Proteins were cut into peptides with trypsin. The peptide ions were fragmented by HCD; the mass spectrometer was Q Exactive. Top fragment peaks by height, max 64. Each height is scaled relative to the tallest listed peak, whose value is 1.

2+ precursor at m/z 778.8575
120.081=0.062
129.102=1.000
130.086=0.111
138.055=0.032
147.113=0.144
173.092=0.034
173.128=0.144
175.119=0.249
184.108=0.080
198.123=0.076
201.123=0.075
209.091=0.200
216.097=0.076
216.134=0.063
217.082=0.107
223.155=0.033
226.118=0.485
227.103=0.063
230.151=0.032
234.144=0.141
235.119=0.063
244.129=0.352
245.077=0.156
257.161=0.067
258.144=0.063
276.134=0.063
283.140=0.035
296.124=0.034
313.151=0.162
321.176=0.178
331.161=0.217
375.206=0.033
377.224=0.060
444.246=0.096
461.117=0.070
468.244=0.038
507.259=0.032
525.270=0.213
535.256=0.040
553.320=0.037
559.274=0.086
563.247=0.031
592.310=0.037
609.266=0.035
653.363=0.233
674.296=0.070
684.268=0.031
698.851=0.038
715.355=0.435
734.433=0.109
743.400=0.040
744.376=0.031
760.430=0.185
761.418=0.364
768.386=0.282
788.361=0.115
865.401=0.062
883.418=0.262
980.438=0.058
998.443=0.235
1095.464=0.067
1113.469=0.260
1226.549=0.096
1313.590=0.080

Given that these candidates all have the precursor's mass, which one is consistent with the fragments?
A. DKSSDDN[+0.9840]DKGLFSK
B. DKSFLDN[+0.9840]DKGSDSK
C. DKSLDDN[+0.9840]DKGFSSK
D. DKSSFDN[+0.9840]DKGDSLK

The answer is C, DKSLDDN[+0.9840]DKGFSSK. Matches among the b and y ions: 6 for A, 6 for B, 17 for C and 6 for D.

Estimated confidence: 99%
Peak labels:
- Imm-F, 120.081
- y1-H2O, 129.102
- y1-NH3, 130.086
- y1, 147.113
- SL-CO internal, 173.128
- SL internal, 201.123
- a2, 216.134
- b2-H2O, 226.118
- b2-NH3, 227.103
- y2, 234.144
- b2, 244.129
- b3-H2O, 313.151
- y3, 321.176
- b3, 331.161
- b4, 444.246
- DDN[+0.9840]D internal, 461.117
- y4, 468.244
- y5-H2O, 507.259
- y5, 525.270
- b5, 559.274
- y6, 653.363
- b6, 674.296
- y7, 768.386
- y8-H2O, 865.401
- y8, 883.418
- y9-H2O, 980.438
- y9, 998.443
- y10-H2O, 1095.464
- y10, 1113.469
- y11, 1226.549
- y12, 1313.590